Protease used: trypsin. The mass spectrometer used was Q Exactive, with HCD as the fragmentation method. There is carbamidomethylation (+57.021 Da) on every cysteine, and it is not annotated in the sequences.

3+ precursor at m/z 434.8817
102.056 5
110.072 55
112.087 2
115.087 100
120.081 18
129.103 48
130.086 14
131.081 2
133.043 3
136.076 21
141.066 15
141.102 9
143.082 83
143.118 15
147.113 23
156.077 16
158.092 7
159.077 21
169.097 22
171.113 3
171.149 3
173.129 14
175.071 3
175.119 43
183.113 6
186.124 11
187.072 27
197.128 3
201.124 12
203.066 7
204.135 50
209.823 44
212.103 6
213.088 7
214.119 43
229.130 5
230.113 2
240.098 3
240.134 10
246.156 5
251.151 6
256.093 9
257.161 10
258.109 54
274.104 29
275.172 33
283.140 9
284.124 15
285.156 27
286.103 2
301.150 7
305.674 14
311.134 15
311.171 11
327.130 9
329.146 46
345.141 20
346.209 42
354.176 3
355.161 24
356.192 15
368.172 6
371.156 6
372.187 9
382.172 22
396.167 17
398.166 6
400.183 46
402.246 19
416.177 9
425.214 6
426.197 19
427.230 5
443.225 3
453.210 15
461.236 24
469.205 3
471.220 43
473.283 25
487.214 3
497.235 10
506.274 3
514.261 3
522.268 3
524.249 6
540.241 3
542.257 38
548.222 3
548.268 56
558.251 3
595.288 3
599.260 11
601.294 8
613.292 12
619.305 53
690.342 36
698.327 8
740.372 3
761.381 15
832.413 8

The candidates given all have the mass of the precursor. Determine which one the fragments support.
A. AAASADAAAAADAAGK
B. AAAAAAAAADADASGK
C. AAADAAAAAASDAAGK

C fits best.

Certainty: secure, 99%
Ion assignments:
115.09	a2
129.10	y1-H2O
130.09	y1-NH3
131.08	int AS-CO
141.07	int AS-H2O
143.08	b2
147.11	y1
159.08	int AS
175.07	int SD-CO
186.12	a3
187.07	int AD
203.07	int SD
204.14	y2
212.10	int AAS-H2O
214.12	b3
230.11	int AAS
256.09	int ASD-H2O
257.16	y3-H2O
258.11	int AAD
274.10	int ASD
275.17	y3
285.16	int AAAA
301.15	y7-H2O++
311.13	b4-H2O
329.15	b4
345.14	int AASD
346.21	y4
372.19	y9-H2O++
382.17	b5-H2O
400.18	b5
443.23	y5-H2O
453.21	b6-H2O
461.24	y5
471.22	b6
514.26	a7
524.25	b7-H2O
542.26	b7
548.27	y6
595.29	b8-H2O
601.29	y7-H2O
613.29	b8
619.31	y7
690.34	y8
761.38	y9
832.41	y10